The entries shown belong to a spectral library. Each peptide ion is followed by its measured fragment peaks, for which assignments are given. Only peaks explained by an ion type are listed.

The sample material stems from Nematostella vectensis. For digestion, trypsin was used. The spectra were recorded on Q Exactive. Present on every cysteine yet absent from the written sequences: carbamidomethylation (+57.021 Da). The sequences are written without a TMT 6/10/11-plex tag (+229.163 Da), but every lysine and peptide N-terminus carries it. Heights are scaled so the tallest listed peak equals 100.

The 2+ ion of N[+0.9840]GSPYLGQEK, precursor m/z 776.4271
m/z = 230.170; rel = 70; id = cleaved tag
m/z = 345.196; rel = 100; id = b1
m/z = 376.275; rel = 28; id = y1
m/z = 402.218; rel = 5; id = b2
m/z = 461.256; rel = 6; id = a3
m/z = 489.250; rel = 14; id = b3
m/z = 505.317; rel = 11; id = y2
m/z = 633.375; rel = 7; id = y3
m/z = 690.396; rel = 23; id = y4
m/z = 721.369; rel = 6; id = a5
m/z = 749.365; rel = 12; id = b5
m/z = 803.480; rel = 11; id = y5
m/z = 834.450; rel = 5; id = a6
m/z = 862.449; rel = 9; id = b6
m/z = 919.471; rel = 4; id = b7
m/z = 1047.529; rel = 5; id = b8
m/z = 1063.597; rel = 21; id = y7
m/z = 1150.627; rel = 5; id = y8
m/z = 1176.570; rel = 6; id = b9
m/z = 1207.651; rel = 58; id = y9
Est. probability: 0.99